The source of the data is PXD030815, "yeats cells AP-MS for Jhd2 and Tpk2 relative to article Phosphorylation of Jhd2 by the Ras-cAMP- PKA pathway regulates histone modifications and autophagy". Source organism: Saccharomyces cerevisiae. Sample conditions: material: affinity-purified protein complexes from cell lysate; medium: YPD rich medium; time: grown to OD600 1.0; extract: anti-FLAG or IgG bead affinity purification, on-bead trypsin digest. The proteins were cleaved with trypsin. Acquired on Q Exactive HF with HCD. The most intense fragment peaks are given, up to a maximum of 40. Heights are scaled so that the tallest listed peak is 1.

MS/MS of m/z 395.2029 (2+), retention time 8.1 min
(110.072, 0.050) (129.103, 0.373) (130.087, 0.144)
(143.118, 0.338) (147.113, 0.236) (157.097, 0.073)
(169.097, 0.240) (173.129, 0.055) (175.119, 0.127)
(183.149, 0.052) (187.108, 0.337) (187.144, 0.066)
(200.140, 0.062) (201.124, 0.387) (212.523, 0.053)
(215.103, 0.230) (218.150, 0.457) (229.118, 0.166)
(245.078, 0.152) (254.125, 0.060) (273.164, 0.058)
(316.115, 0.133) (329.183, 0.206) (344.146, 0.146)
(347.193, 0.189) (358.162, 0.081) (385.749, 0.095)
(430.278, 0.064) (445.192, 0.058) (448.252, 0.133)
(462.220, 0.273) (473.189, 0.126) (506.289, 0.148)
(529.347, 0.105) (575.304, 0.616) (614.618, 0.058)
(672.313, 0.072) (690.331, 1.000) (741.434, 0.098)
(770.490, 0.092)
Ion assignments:
* 147.113 = y1
* 218.150 = y2
* 347.193 = y3
* 462.220 = y4
* 575.304 = y5
* 690.331 = y6
* 215.103 = b2
* 129.103 = y1-H2O
* 130.087 = y1-NH3
* 200.140 = y2-H2O
* 201.124 = y2-NH3
* 329.183 = y3-H2O
* 445.192 = y4-NH3
* 187.108 = a2
* 229.118 = internal DL
* 245.078 = internal DE
* 316.115 = internal DEA
* 344.146 = internal DLD
* 358.162 = internal LDE
* 473.189 = internal DLDE
Ranking:
- VDLDEAK (99%)
Modifications: none | Monoisotopic mass: 788.3916 Da | Matched intensity: 72% | Cleavages seen: 6 of 6 | Protein: Aspartate--tRNA ligase, cytoplasmic (DPS1, P04802) | Location: 97-103 | Precursor neutral mass: 788.391 Da | Termini: one end was not made by the enzyme | Residues whose order the peaks leave open: none